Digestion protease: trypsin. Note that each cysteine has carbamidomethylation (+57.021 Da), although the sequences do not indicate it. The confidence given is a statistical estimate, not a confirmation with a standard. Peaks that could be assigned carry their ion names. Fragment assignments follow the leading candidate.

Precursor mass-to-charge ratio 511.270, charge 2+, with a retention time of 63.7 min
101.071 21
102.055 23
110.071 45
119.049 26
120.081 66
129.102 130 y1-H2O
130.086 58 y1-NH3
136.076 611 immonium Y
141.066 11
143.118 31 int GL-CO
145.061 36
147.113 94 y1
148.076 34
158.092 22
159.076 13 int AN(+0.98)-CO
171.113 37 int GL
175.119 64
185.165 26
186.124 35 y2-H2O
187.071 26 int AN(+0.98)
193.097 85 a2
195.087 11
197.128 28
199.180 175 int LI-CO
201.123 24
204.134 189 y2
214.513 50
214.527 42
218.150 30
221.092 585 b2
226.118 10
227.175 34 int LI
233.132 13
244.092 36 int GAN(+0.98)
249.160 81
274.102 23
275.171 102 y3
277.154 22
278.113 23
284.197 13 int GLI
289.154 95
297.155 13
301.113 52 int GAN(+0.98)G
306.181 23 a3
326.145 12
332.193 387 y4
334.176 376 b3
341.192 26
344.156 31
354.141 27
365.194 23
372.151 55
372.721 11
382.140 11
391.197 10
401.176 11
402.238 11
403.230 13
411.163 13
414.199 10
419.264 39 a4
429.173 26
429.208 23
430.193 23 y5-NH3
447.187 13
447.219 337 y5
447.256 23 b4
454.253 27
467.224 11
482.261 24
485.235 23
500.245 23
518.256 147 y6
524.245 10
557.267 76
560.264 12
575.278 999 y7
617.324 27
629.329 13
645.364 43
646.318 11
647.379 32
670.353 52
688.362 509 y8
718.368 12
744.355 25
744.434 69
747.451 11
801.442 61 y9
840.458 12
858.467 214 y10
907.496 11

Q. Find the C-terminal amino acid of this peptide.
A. K, that is, lysine.

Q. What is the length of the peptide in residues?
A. 11 residues long.

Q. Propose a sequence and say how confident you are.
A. YGLIGAN(+0.98)GAGK, probability 99%

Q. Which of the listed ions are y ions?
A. y1, y2, y3, y4, y5, y6, y7, y8, y9 and y10.

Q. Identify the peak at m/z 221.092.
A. The ion b2 accounts for m/z 221.092: the first 2 residues (YG), charge 1+.

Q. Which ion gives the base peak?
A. The ion at m/z 575.278 is y7, corresponding to the last 7 residues (GANGAGK), charge 1+.

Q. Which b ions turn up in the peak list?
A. b2, b3 and b4.